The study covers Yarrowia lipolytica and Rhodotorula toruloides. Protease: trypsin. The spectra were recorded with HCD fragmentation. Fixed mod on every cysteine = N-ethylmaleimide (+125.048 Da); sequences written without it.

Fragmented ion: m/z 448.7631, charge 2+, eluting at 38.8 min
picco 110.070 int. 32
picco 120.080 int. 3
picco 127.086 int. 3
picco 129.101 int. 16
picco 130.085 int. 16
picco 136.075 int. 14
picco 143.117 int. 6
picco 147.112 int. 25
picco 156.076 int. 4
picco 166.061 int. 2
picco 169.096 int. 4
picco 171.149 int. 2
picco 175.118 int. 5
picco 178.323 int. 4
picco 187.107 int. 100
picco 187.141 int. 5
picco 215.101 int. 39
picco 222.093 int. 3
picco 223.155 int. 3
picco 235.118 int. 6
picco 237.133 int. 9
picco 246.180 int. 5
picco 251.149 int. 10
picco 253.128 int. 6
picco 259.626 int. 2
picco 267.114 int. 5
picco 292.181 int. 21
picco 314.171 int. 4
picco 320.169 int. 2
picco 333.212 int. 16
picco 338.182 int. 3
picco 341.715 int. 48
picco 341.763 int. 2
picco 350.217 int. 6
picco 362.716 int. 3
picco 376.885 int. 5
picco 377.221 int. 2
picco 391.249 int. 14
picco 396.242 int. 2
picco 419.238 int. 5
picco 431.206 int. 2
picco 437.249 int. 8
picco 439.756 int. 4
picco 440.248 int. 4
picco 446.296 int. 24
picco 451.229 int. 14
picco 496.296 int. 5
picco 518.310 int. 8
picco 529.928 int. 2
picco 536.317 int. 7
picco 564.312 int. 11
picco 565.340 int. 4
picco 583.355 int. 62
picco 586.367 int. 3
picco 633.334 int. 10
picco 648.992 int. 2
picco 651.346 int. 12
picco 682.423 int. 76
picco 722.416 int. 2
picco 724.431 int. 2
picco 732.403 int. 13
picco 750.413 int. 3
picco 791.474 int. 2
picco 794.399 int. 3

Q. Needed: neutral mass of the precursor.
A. Using (m/z − 1.00728) × 2, the mass is 895.512 Da.

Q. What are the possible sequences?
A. HLEALSVK [very high, 98%]

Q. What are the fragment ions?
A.
147.112 → y1
246.180 → y2
333.212 → y3
446.296 → y4
251.149 → b2
451.229 → b4
564.312 → b5
651.346 → b6
750.413 → b7
129.101 → y1-H2O
130.085 → y1-NH3
633.334 → b6-H2O
732.403 → b7-H2O
223.155 → a2
536.317 → a5
722.416 → a7
439.756 → prec-H2O^2
440.248 → prec-NH3^2
314.171 → LEA internal
110.070 → imm. H

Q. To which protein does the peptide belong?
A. RNA binding protein (AAT19DRAFT_9490, A0A2T0A2D0, Rhodotorula toruloides), residues 671 to 678; number of other genes with the same peptide: 1.

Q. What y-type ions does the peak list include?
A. y1, y2, y3 and y4.

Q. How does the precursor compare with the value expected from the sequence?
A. Calculated m/z 448.7636 implies an error of -1.2 ppm.